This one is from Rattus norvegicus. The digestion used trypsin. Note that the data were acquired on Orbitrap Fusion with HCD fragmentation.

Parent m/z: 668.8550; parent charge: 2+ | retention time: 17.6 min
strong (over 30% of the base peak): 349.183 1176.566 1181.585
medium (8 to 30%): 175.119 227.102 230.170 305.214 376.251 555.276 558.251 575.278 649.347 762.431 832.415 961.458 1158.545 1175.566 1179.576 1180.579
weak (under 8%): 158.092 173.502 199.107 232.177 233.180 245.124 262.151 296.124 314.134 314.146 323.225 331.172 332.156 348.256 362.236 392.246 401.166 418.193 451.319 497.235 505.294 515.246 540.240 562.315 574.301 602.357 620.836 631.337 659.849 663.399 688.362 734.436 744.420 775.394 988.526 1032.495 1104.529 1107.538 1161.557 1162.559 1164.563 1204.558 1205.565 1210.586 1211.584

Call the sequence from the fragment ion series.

Taking the precursor at m/z 668.8550 with its charge of 2+, we get a neutral mass of 1335.695 Da.

The y ladder begins at 19.018 (water plus a proton) and is read from the C-terminus:
y1 175.119: +156.101 = R
y2 262.151: +87.032 = S
y3 349.183: +87.032 = S
y5 575.278: +226.095 = possibly E + P (order not shown)
y6 688.362: +113.084 = L/I
y7 775.394: +87.032 = S
y8 832.415: +57.021 = G
y9 961.458: +129.043 = E
MH+ - last y ion: 375.24 = A with the terminal +304.21

Start at 1.007 (a proton) and follow the b series from the N-terminus:
b1 376.251: +375.244 = A with the terminal +304.21
b2 505.294: +129.043 = E
b3 562.315: +57.021 = G
b4 649.347: +87.032 = S
b5 762.431: +113.084 = L/I
b7 988.526: +226.095 = possibly E + P (order not shown)
From the last b ion to the whole peptide (MH+, less water): 330.17 = an unresolved gap

These singly charged ions give only part of the sequence: (tmtpro)-AEGSL{226.095}SSR. L = Leu or Ile.

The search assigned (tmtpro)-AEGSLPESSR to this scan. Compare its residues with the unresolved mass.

PE weighs 226.095, for the gap of 226.095.
The whole peptide comes to 1335.695 Da, against 1335.695 measured.

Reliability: confident, 99%
Matched peaks:
175.119,y1
262.151,y2
349.183,y3
575.278,y5
688.362,y6
775.394,y7
832.415,y8
961.458,y9
376.251,b1
505.294,b2
562.315,b3
649.347,b4
762.431,b5
988.526,b7
158.092,y1-17
245.124,y2-17
331.172,y3-18
332.156,y3-17
558.251,y5-17
631.337,b4-18
744.420,b5-18
348.256,a1
734.436,a5
659.849,precursor-18^2
199.107,int. PE-28
227.102,int. PE
296.124,int. PES-18
314.134,int. PES
401.166,int. PESS
305.214,whole tag